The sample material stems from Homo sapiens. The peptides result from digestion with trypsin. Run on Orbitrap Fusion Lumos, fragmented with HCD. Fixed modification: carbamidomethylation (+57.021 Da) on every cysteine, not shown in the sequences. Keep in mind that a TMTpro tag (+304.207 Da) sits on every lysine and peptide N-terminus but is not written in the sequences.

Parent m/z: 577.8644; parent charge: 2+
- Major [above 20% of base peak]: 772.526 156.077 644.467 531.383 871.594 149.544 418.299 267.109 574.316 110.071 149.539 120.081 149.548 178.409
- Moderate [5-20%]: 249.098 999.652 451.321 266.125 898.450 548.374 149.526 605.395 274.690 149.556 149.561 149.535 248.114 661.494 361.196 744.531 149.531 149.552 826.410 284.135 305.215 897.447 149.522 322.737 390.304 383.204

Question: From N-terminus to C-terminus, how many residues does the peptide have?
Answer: 7 residues long.

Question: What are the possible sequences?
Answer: LLLQVQH, probability 99%

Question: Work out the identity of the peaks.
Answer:
| m/z | ion |
|---|---|
| 110.071 | imm H |
| 156.077 | y1 |
| 266.125 | y2-H2O |
| 267.109 | y2-NH3 |
| 284.135 | y2 |
| 305.215 | intact tag |
| 383.204 | y3 |
| 390.304 | a1 |
| 418.299 | b1 |
| 531.383 | b2 |
| 644.467 | b3 |
| 744.531 | a4 |
| 772.526 | b4 |
| 871.594 | b5 |
| 999.652 | b6 |

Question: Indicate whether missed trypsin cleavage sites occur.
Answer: No site was missed.